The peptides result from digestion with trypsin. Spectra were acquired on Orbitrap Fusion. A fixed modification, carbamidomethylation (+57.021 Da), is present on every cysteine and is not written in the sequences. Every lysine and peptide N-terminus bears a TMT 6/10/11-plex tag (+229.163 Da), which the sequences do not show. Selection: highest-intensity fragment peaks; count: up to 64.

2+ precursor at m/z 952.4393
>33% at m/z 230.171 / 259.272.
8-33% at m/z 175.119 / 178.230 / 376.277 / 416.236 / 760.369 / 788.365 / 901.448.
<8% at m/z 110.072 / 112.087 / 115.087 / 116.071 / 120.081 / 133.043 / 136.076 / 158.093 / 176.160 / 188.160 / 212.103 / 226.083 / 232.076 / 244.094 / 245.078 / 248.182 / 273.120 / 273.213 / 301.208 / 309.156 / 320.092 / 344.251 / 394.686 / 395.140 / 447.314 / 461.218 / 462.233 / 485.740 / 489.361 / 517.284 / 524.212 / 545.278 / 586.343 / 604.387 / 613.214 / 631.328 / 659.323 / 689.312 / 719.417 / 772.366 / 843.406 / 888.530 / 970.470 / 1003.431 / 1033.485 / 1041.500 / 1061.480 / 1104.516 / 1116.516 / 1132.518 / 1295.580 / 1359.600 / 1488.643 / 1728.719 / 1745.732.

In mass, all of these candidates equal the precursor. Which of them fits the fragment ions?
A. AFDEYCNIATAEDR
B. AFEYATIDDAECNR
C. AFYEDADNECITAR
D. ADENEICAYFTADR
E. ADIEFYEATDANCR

D
Matched b and y ion counts: 2 for A, 2 for B, 2 for C, 17 for D and 4 for E.

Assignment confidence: 99%
Peak labels:
112.087 → imm. R-NH3
120.081 → imm. F
133.043 → imm. C(cam)
136.076 → imm. Y
158.093 → y1-NH3
175.119 → y1
230.171 → whole tag
273.120 → y2-NH3
273.213 → a1
301.208 → b1
395.140 → internal CAY
416.236 → b2
462.233 → y4
517.284 → a3
545.278 → b3
631.328 → a4
659.323 → b4
760.369 → a5
772.366 → y6
788.365 → b5
843.406 → y7
901.448 → b6
1003.431 → y8
1033.485 → a7
1061.480 → b7
1104.516 → a8
1116.516 → y9
1132.518 → b8
1295.580 → b9
1359.600 → y11
1488.643 → y12